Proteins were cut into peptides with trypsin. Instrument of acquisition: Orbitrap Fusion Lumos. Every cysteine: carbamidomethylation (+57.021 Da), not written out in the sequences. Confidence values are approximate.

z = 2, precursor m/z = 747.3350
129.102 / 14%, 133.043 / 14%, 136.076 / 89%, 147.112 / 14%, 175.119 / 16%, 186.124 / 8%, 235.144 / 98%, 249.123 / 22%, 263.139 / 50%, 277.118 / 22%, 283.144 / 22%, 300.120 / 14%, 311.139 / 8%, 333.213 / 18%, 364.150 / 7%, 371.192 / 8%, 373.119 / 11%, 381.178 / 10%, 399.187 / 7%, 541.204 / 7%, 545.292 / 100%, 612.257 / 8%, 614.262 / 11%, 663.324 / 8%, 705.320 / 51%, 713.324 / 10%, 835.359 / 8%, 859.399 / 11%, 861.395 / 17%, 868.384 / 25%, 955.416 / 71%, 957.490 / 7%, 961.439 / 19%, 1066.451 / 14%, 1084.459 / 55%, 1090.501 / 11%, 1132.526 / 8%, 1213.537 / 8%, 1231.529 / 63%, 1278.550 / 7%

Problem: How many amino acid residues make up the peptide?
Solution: Residues: 12.

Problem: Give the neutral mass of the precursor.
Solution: 1492.655 Da, i.e. (m/z − 1.00728) × 2.

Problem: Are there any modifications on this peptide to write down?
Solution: No.

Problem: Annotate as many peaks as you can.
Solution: 545.292 is y5 | 235.144 is a2 | 136.076 is Y immonium | 955.416 is y8 | 1231.529 is y10 | 1084.459 is y9 | 705.320 is y6 | 263.139 is b2 | 868.384 is y7 | 283.144 is internal YF-CO | 277.118 is internal FE | 249.123 is internal FE-CO | 333.213 is y3 | 129.102 is y1-H2O | 300.120 is internal PDS | 1066.451 is y9-H2O | 133.043 is C(cam) immonium | 147.112 is y1 | 373.119 is internal CPD | 311.139 is internal YF | 364.150 is internal FES | 399.187 is internal PDSV

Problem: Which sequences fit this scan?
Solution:
* VYFESYCPDSVK, very high

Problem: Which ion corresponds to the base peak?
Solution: The signal at m/z 545.292 corresponds to y5, namely the last 5 residues (PDSVK), charge 1+.

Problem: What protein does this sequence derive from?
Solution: Gamma-interferon-inducible lysosomal thiol reductase (g.10954, A0A1B6ENP9, Cuerna arida), residues 79 to 90.

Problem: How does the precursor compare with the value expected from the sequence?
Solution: Error in ppm: +0.7 (calculated m/z 747.3345).